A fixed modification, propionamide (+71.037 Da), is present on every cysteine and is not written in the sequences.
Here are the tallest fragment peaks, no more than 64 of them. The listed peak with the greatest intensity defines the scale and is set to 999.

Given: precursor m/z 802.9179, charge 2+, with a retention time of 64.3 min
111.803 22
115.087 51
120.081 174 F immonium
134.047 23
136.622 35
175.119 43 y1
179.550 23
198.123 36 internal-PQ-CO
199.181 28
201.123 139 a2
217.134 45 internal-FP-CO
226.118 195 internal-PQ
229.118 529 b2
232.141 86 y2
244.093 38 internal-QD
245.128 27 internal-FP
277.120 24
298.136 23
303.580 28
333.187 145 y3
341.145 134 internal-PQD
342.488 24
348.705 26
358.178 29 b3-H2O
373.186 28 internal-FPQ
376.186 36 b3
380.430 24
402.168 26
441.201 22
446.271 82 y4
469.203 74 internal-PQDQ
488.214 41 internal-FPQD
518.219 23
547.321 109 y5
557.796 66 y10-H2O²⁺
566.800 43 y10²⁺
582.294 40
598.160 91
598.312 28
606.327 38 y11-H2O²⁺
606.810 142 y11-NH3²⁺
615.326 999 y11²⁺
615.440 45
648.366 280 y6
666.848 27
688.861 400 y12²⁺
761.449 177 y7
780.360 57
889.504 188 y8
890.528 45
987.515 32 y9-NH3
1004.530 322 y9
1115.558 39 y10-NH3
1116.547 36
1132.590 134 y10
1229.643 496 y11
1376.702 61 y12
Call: VEFPQDQLTTLTGR (prob. 99%)
Formula: C70H113N19O24; Precursor error: +0.4 ppm; Bonds covered: 12 of 13; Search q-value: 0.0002; Protein: Malate dehydrogenase, mitochondrial (MDH2, Q32LG3); Location: 216-229

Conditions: The sample was taken from Bos taurus. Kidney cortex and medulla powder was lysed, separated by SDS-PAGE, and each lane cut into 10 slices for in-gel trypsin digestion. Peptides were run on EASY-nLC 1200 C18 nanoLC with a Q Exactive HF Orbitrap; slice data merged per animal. Recorded for this sample: strain: German Holstein; material: kidney cortex and medulla; medium: total mixed ration, 15% crude protein. Protein digestion was performed with trypsin. Instrument = Q Exactive HF.